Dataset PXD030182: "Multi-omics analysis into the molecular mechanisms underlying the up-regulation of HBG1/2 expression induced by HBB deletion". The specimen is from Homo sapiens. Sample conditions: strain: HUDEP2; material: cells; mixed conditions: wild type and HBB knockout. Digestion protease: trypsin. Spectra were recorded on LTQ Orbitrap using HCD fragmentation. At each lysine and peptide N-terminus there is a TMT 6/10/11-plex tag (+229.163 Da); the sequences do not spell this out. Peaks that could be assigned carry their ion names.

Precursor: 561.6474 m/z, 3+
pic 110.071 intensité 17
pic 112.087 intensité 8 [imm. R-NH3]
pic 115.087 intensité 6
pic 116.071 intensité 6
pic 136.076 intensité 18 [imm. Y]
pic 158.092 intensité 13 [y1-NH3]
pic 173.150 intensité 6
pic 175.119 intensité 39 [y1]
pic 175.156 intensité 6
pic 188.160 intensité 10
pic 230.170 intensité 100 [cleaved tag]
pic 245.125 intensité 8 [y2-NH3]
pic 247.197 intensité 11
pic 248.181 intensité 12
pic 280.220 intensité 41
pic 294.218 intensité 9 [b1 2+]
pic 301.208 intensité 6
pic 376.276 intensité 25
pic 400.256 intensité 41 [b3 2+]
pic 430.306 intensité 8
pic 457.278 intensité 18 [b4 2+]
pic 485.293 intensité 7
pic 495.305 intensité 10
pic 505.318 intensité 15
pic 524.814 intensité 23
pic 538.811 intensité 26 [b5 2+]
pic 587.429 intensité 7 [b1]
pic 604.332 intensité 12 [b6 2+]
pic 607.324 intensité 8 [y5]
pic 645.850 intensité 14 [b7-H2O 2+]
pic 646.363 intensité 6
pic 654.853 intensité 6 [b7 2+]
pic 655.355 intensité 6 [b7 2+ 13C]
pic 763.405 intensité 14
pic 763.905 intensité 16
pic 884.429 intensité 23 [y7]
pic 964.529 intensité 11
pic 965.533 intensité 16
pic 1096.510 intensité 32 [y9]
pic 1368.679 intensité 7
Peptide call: KPDNYMTLSR, probability 99%
Chemical formula: C68[13C]8H125N17[15N]2O21S; Calculated monoisotopic mass: 1681.9227 Da; Intensity explained: 58%; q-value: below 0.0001; Stretches of unproven order: P2-D3, L8-S9